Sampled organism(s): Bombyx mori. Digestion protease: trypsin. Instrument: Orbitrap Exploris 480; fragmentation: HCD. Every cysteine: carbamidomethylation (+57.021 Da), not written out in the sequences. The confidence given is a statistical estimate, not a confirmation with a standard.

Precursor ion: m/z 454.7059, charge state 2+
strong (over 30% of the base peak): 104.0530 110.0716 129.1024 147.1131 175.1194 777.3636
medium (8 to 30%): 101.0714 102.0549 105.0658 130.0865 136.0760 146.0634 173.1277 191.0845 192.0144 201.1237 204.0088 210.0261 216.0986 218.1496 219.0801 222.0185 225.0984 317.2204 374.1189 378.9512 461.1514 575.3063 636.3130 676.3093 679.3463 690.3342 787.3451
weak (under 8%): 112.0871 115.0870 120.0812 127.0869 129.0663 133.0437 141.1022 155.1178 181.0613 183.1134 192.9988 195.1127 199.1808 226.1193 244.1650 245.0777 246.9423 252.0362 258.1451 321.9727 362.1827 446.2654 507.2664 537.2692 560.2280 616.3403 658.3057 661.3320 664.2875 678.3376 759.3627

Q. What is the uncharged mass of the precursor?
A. Subtract 1.00728 from the m/z and multiply the result by 2: 907.397 Da.

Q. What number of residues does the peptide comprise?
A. 8 residues.

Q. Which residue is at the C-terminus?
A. Lysine, symbol K.

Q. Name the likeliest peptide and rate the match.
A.
1. MSDEEVAK [99%]

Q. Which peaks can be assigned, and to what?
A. 147.11 -> y1, 218.15 -> y2, 317.22 -> y3, 446.27 -> y4, 575.31 -> y5, 690.33 -> y6, 777.36 -> y7, 219.08 -> b2, 129.10 -> y1-H2O, 130.09 -> y1-NH3, 201.12 -> y2-NH3, 759.36 -> y7-H2O, 191.08 -> a2, 374.12 -> int. DEE, 461.15 -> int. SDEE, 102.05 -> Imm-E, 104.05 -> Imm-M

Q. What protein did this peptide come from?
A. Uncharacterized protein (101737137, A0A8R2AHT3), residues 107 to 114.

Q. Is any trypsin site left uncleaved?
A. It has none.